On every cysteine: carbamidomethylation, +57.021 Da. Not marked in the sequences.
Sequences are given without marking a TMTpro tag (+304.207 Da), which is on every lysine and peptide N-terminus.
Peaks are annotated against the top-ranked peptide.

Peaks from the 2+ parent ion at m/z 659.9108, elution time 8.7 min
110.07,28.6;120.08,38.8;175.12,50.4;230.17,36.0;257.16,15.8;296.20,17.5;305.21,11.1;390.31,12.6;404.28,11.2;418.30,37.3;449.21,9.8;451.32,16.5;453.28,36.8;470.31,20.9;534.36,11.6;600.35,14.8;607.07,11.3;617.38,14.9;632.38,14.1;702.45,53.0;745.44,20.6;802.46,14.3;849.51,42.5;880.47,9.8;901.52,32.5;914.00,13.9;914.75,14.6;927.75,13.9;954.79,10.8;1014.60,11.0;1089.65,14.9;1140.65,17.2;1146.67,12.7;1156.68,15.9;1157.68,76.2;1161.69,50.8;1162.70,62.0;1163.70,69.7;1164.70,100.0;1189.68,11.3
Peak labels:
y1 175.12
y4 470.31
y5 617.38
y6 745.44
y7 802.46
y8 901.52
b1 418.30
b4 702.45
b5 849.51
y2-NH3 257.16
y4-NH3 453.28
y5-NH3 600.35
a1 390.31
internal PVV 296.20
Imm-F 120.08
tag ion 305.21
Best hit: LVGQFPVVR
Confidence: 0.99
Modifications: only the fixed ones | Error: -1.7 ppm | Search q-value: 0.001 | Protein: Collagen alpha-3(VI) chain (COL6A3, P12111) | Protein positions: 848-856 | Taxon: Homo sapiens | Precursor neutral mass: 1317.807 Da | Peptide ends: one end was not made by the enzyme | Residues the ladder does not order: P6-V8

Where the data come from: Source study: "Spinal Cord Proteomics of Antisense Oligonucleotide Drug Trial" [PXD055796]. The sample was obtained from Homo sapiens. The sample: run type: fraction series; material: spinal cord tissue; extract: high-pH reversed-phase peptide fraction; fraction: 23. Peptides were produced with trypsin as the protease. MS/MS on Orbitrap Astral, fragmentation by HCD.